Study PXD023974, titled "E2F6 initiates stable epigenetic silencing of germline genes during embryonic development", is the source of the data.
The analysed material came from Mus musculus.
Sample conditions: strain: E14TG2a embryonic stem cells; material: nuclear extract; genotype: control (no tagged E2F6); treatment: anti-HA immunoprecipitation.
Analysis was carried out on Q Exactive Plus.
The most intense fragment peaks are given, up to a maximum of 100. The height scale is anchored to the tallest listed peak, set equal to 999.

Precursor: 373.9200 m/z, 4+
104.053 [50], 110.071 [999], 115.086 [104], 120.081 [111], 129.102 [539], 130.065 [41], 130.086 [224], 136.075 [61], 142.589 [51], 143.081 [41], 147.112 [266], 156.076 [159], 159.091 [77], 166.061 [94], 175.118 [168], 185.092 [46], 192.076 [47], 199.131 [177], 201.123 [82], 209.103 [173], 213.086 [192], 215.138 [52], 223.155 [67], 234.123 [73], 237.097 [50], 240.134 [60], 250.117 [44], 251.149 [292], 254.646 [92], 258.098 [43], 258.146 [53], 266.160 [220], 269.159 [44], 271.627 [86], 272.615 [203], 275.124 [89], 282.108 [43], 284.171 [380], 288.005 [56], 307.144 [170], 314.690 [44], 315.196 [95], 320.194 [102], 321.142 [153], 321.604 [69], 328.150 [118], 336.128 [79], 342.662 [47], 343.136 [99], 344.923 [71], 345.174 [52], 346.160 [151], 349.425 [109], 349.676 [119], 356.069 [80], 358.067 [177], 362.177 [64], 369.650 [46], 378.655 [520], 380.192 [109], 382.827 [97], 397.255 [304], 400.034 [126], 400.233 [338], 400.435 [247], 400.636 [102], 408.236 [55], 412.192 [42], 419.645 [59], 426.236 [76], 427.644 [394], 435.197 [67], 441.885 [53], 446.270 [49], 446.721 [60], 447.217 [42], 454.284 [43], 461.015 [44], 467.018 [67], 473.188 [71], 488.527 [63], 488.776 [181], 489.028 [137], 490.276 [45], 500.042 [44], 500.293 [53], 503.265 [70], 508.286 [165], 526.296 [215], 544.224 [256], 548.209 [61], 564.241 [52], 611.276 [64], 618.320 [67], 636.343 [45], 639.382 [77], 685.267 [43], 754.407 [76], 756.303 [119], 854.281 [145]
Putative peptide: AHHES[Phospho]PDLELHK
Confidence: very high, 99%
Theoretical neutral mass: 1491.6508 Da
Precursor error: +0.1 ppm
Bonds covered: 9 of 11
Protein match: BUD13 homolog (Bud13, Q8R149)
Protein's organism: Mus musculus
Measured neutral mass: 1491.651 Da
Fragment matches: 147.112: y1 | 284.171: y2 | 142.589: y2^2 | 397.255: y3 | 199.131: y3^2 | 526.296: y4 | 639.382: y5 | 320.194: y5^2 | 754.407: y6 | 426.236: y7^2 | 209.103: b2 | 346.160: b3 | 321.604: b5^2 | 854.281: b7 | 427.644: b7^2 | 129.102: y1-H2O | 130.086: y1-NH3 | 266.160: y2-H2O | 508.286: y4-H2O | 254.646: y4-H2O^2 | 328.150: b3-H2O | 544.224: b5-H3PO4 | 272.615: b5-H3PO4^2 | 321.142: b6-H3PO4^2 | 756.303: b7-H3PO4 | 378.655: b7-H3PO4^2 | 435.197: b8-H3PO4^2 | 349.425: parent-H3PO4^4 | 185.092: internal PD-CO | 213.086: internal PD | 223.155: internal LH-CO | 251.149: internal LH | 275.124: internal HH | 362.177: internal ELH-H2O | 380.192: internal ELH | 110.071: Imm-H | 349.676: parent-H3PO4^4 iso1